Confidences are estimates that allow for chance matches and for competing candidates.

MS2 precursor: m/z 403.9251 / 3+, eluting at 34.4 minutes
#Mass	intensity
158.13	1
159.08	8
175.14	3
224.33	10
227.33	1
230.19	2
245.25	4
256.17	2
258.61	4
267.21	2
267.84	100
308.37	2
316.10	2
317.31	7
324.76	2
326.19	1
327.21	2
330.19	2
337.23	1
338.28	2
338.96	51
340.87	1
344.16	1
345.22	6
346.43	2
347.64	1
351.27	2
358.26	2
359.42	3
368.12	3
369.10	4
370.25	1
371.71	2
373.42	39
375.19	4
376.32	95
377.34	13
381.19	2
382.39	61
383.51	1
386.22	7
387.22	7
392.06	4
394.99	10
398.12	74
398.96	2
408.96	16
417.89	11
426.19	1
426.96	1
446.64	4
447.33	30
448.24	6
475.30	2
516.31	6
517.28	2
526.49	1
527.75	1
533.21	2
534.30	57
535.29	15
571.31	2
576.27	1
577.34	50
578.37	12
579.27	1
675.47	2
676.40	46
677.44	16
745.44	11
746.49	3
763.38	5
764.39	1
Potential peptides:
#1 (tmt)-LSFVSAK(tmt) [90%]
Mods: a TMT 6/10/11-plex tag on the N-terminus and a TMT 6/10/11-plex tag on K7 | Precursor mass error: +0.0 ppm | Intensity explained: 86% | Cleavages seen: 4 of 6 | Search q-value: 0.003 | Source protein: Nectin-2 (NECTIN2, Q92692) | Protein positions: 103-109 | Neutral mass: 1208.753 Da | Residues whose order the peaks leave open: L1-F3
Labelled peaks: 267.84: y3++, 376.32: y1, 398.12: precursor-H2O+++, 382.39: b5++, 534.30: y3, 338.96: b4++, 577.34: b3, 676.40: b4, 373.42: b5-H2O++, 447.33: y2, 677.44: b4 iso1, 408.96: b6-H2O++, 535.29: y3 iso1, 377.34: y1 iso1, 578.37: b3 iso1, 745.44: b5-H2O, 417.89: b6++, 224.33: y2++, 317.31: y4++, 448.24: y2 iso1, 516.31: y3-H2O, 763.38: b5, 746.49: b5-H2O iso1, 517.28: y3-H2O iso1, 764.39: b5 iso1

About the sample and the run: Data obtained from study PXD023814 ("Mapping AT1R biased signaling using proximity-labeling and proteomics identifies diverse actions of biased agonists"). Taxonomy: Homo sapiens. Sample conditions: material: cells (streptavidin-enriched proximity-labeled proteins); genotype: doxycycline-inducible AT1R-APEX overexpression; extract: biotin-streptavidin enrichment; method: TMT multiplexed labeling, Orbitrap. Peptides were produced with trypsin as the protease. Spectra were acquired by CID fragmentation. Fragment m/z values are accurate only to about 0.5.